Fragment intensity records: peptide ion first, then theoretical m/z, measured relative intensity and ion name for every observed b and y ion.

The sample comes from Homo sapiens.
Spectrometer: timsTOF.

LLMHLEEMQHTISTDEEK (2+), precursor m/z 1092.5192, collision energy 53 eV
[
495.275 | 100 [b4]
520.225 | 38 [y4]
608.359 | 25 [b5]
621.273 | 56 [y5]
708.305 | 80 [y6]
737.401 | 24 [b6]
821.389 | 93 [y7]
866.444 | 68 [b7]
922.436 | 58 [y8]
997.485 | 61 [b8]
1187.554 | 24 [y10]
1447.637 | 66 [y12]
1576.680 | 70 [y13]
]

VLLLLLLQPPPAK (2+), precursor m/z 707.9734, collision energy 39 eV
[
326.244 | 100 [b3]
439.328 | 67 [b4]
509.308 | 75 [y5]
552.412 | 65 [b5]
665.496 | 12 [b6]
750.451 | 49 [y7]
1089.703 | 60 [y10]
]

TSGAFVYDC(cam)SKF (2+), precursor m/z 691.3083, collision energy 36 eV
[
189.087 | 59 [b2]
246.108 | 34 [b3]
294.181 | 34 [y2]
317.146 | 100 [b4]
381.213 | 68 [y3]
464.214 | 58 [b5]
541.244 | 58 [y4]
563.282 | 36 [b6]
656.271 | 79 [y5]
726.346 | 39 [b7]
819.334 | 56 [y6]
841.373 | 33 [b8]
918.403 | 47 [y7]
1065.471 | 31 [y8]
1136.508 | 9 [y9]
1193.530 | 20 [y10]
1280.562 | 44 [y11]
]

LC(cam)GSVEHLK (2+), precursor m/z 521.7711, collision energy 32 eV
[
260.197 | 27 [y2]
274.122 | 37 [b2]
331.143 | 49 [b3]
397.256 | 49 [y3]
526.298 | 25 [y4]
625.367 | 42 [y5]
712.399 | 23 [y6]
769.420 | 100 [y7]
783.345 | 33 [b7]
929.451 | 47 [y8]
]

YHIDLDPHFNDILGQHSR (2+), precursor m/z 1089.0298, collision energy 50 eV
[
262.151 | 15 [y2]
301.130 | 43 [b2]
527.268 | 33 [y4]
529.241 | 40 [b4]
697.374 | 44 [y6]
757.352 | 38 [b6]
810.458 | 22 [y7]
854.404 | 10 [b7]
1039.528 | 46 [y9]
1323.655 | 5 [y11]
1420.708 | 100 [y12]
1535.735 | 5 [y13]
]